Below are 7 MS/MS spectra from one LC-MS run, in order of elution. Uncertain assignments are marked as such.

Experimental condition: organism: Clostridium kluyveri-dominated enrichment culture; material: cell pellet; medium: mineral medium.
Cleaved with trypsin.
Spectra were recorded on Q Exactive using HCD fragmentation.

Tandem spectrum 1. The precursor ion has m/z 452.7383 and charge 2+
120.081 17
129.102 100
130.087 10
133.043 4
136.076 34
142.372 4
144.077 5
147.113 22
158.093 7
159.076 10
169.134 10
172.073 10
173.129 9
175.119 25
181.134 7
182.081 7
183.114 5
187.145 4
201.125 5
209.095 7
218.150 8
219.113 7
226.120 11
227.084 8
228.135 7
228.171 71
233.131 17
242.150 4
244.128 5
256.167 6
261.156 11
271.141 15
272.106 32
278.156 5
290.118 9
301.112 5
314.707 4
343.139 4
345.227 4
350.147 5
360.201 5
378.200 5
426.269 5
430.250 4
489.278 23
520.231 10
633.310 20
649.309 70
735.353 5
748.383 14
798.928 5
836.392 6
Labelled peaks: no ion series assigned
Peptide call: unknown
Neutral mass: 903.462 Da

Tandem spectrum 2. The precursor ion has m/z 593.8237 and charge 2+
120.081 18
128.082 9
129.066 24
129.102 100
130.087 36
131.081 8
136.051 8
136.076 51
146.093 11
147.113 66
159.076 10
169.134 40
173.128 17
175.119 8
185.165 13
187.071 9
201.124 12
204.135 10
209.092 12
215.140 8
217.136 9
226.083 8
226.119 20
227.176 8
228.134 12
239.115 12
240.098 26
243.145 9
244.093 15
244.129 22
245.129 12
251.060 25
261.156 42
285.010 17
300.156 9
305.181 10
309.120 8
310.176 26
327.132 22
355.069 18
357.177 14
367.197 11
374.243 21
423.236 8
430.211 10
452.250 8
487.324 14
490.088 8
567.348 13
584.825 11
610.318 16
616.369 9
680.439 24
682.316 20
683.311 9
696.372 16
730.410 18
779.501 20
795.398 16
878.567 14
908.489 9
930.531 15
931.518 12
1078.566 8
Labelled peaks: 147.11 y1+ +K; 261.16 y2+ +N; 374.24 y3+ +L; 487.32 y4+ +L; 616.37 y5+ +E; 730.41 y6+ +N; 930.53 y8+ +SL; 129.10 y1-H2O+; 130.09 y1-NH3+; 243.15 y2-H2O+; 244.13 y2-NH3+; 239.12 b2-H2O+; 240.10 b2-NH3+; 327.13 b3-NH3+; 682.32 b6-H2O+; 795.40 b7-H2O+; 908.49 b8-H2O+; 584.83 prec-H2O++; 357.18 LNE internal
Peptide call: QQSLNELLNK [firm, 99%]
Mass error: -2.1 ppm; Backbone bonds with an ion: 7 of 9; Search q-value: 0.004; Neutral mass: 1185.633 Da

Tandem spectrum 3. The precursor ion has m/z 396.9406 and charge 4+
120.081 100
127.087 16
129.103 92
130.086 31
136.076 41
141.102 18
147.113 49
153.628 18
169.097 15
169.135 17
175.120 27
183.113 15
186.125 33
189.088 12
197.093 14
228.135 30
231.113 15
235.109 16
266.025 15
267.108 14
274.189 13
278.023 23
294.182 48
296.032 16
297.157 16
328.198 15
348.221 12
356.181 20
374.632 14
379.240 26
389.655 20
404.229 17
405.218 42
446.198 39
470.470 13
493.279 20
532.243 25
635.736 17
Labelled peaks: no ion series assigned
Peptide call: no confident match
Neutral mass: 1583.733 Da

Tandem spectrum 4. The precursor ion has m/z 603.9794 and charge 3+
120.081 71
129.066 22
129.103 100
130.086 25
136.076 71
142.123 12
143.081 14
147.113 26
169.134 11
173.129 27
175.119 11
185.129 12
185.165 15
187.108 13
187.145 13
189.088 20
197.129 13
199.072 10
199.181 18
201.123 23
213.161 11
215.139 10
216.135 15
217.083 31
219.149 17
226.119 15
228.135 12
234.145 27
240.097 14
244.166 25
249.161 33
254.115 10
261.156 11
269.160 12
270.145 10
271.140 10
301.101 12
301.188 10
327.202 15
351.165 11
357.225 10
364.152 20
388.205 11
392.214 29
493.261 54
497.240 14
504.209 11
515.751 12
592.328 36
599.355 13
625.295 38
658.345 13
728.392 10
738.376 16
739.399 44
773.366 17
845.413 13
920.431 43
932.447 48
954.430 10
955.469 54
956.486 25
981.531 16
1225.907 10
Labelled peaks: 147.11 y1+ +K; 234.15 y2+ +S; 392.21 y4+ +SA; 493.26 y5+ +T; 592.33 y6+ +V; 739.40 y7+ +F; 955.47 y9+ +SE; 129.10 y1-H2O+; 130.09 y1-NH3+; 216.14 y2-H2O+; 240.10 b2-H2O+; 497.24 b4-H2O+; 625.30 b5-H2O+; 738.38 b6-H2O+; 364.15 SEF internal; 120.08 imm. F
Peptide call: EQKEQLVSEFVTSASK [good, 90%]
Mass error: +0.4 ppm; Backbone bonds with an ion: 7 of 15; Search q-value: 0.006; Neutral mass: 1808.916 Da

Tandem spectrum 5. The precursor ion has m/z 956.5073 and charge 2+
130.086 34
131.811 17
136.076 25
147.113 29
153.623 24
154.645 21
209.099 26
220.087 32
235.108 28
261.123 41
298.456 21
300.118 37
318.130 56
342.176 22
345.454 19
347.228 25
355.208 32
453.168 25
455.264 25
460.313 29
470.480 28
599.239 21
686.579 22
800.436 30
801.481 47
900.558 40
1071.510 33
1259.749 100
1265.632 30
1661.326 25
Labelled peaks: 147.11 y1+ +K; 347.23 y3+ +TV; 460.31 y4+ +I; 801.48 y8+; 900.56 y9+ +V; 1259.75 y12+ +PYV; 318.13 b3+ +TTD; 130.09 y1-NH3+; 300.12 b3-H2O+; 235.11 FS internal; 261.12 PY internal; 342.18 VGGQ internal; 136.08 imm. Y
Peptide call: TTDFSTPYVVGGQVITVK [good, 90%]
Mass error: +0.6 ppm; Backbone bonds with an ion: 7 of 17; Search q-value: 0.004; Neutral mass: 1911.000 Da

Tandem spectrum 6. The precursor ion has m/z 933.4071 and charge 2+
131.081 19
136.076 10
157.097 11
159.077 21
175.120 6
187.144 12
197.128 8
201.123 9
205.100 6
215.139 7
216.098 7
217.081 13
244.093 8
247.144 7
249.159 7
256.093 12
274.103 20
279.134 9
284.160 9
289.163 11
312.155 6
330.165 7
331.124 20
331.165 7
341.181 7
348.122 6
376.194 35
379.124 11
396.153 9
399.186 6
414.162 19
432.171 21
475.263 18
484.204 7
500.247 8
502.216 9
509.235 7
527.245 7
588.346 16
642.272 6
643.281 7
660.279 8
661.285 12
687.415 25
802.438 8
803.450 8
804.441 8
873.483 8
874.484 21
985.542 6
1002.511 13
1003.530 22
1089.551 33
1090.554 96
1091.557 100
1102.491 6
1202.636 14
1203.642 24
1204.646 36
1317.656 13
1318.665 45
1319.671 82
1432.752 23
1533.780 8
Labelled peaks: 1102.49 y9+; 348.12 b3+ +TMD; 205.10 a2+; 136.08 imm. Y
Peptide call: TMDESSLEDSSNYLFK [tentative, 45%]
Neutral mass: 1864.800 Da

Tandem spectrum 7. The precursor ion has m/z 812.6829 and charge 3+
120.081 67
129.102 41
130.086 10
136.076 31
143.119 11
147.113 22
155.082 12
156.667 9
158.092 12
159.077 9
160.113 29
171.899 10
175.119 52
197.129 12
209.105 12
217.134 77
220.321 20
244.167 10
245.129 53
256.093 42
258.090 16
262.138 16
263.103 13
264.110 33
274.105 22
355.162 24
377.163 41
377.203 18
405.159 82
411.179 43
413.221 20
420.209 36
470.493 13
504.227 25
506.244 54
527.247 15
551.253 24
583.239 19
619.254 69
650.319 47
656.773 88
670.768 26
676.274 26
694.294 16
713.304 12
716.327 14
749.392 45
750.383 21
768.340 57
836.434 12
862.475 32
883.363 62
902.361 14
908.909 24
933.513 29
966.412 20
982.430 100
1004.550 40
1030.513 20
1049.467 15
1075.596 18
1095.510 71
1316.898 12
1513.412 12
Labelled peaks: no ion series assigned
Peptide call: none found
Neutral mass: 2435.027 Da